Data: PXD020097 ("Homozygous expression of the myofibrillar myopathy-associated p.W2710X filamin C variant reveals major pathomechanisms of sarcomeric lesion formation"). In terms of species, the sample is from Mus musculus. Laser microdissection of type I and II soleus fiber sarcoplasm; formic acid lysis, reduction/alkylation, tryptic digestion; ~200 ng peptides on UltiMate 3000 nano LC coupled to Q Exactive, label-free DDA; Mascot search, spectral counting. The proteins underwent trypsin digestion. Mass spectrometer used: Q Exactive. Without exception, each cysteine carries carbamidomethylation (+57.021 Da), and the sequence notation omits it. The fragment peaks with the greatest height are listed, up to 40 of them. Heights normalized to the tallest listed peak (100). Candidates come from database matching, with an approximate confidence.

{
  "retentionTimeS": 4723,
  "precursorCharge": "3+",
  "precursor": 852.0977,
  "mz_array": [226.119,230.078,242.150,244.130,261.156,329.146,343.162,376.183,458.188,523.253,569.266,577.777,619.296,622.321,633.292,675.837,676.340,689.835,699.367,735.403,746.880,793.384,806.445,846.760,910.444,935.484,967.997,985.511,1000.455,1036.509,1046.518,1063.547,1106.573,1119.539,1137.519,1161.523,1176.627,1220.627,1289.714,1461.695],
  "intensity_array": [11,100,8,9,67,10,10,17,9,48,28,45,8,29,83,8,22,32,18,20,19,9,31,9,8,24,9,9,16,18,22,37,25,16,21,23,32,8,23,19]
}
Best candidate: NN(+0.98)IDKLEGDHQLIQEALVFDNK
Reliability: 75%
Not ruled out: N(+0.98)NIDKLEGDHQLIQEALVFDNK [25%]
Localization is not certain.
Protein match: Alpha-actinin-2 (Actn2, Q9JI91)
Location: 690-711
Species: Mus musculus
Observed mass: 2553.271 Da
Assignments under the best match:
m/z 230.078: b2
m/z 242.150: internal QL
m/z 244.130: y2-NH3
m/z 261.156: y2
m/z 329.146: internal QEA
m/z 343.162: b3
m/z 376.183: y3
m/z 458.188: b4
m/z 523.253: y4
m/z 569.266: b10++
m/z 622.321: y5
m/z 633.292: b11++
m/z 689.835: b12++
m/z 699.367: b6
m/z 735.403: y6
m/z 806.445: y7
m/z 910.444: b16++
m/z 935.484: y8
m/z 1000.455: b9
m/z 1046.518: y9-NH3
m/z 1063.547: y9
m/z 1106.573: y19++
m/z 1137.519: b10
m/z 1176.627: y10
m/z 1220.627: y21++
m/z 1289.714: y11